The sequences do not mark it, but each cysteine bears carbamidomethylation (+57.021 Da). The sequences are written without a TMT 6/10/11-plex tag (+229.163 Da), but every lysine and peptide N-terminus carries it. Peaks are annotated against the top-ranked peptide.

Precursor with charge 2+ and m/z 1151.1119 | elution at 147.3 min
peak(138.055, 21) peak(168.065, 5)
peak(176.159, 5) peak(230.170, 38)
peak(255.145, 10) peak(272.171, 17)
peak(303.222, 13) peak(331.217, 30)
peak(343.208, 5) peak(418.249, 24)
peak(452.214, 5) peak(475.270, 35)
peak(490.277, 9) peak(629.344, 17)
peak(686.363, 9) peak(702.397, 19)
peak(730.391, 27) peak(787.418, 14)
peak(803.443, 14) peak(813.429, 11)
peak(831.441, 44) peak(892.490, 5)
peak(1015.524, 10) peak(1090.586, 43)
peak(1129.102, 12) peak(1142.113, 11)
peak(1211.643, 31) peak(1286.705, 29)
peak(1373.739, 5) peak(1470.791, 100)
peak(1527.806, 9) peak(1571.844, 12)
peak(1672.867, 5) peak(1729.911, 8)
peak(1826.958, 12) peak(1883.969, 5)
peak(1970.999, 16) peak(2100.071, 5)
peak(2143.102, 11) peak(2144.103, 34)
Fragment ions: 272.171 (y2) | 343.208 (y3) | 490.277 (y4) | 892.490 (y8) | 1090.586 (y10) | 1286.705 (y12) | 1373.739 (y13) | 1470.791 (y14) | 1571.844 (y15) | 1729.911 (y17) | 1826.958 (y18) | 1883.969 (y19) | 1970.999 (y20) | 331.217 (b1) | 418.249 (b2) | 475.270 (b3) | 629.344 (b5) | 730.391 (b6) | 831.441 (b7) | 1015.524 (b9) | 1211.643 (b11) | 255.145 (y2-NH3) | 813.429 (b7-H2O) | 303.222 (a1) | 702.397 (a6) | 803.443 (a7) | 1142.113 (p-H2O++) | 230.170 (tag ion)
Assignment: TSGPGTTPSPVPTTSTIFAPR
Confidence: very likely, 90%
Alternatives: n/a
PTMs: only the fixed ones
Matched intensity: 82%
Bonds covered: 14 of 20
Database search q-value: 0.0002
Taxon: Homo sapiens
Precursor neutral mass: 2300.209 Da

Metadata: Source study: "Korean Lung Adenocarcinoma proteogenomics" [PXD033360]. Sample origin: Homo sapiens. Sample details: material: lung tissue; clinical group: never-smoker lung adenocarcinoma without EGFR or ALK alteration; extract: tryptic peptides, high-pH reversed-phase fraction, global proteome; fraction: 24. The digestion used trypsin. Which instrument and fragmentation? Q Exactive and HCD.